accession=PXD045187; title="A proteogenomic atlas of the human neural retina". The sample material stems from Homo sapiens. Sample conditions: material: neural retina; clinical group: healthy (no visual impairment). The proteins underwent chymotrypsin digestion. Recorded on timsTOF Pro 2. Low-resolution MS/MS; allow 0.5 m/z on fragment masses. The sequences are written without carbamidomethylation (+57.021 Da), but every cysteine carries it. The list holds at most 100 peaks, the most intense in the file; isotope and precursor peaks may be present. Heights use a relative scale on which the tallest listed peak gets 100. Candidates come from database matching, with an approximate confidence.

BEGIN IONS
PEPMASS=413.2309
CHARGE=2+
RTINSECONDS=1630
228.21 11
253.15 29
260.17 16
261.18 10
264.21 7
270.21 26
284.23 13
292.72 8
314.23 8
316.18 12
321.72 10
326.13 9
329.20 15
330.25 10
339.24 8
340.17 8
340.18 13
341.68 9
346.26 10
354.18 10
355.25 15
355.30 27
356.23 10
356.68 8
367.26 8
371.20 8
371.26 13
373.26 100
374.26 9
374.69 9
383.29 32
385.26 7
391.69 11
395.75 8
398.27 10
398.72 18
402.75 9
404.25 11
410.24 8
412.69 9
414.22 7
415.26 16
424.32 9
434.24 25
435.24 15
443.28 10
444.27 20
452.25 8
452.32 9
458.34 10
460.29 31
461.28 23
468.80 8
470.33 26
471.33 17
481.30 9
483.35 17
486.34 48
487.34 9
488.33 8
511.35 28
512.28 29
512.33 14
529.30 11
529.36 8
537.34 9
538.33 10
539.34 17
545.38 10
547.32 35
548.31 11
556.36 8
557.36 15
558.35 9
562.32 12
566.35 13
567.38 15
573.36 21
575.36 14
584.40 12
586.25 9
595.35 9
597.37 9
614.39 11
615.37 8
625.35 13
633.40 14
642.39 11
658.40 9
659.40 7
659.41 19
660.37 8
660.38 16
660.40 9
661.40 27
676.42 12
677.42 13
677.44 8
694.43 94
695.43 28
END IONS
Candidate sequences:
1) MKIISSF	very high
Chemical formula: C38H64N8O10S
Theoretical neutral mass: 824.4466 Da
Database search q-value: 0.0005
Protein's organism: Homo sapiens
Matched peaks: y2 (253.15); b2 (260.17); y3 (340.18); b3-H2O (355.25); b3 (373.26); b3 isotope (374.26); parent-H2O 2+ (404.25); b4 (486.34); b4 isotope (487.34); b5-NH3 (556.36); y5 (566.35); b5 (573.36); b6-H2O (642.39); b6 (660.37); y6 (694.43); y6 isotope (695.43)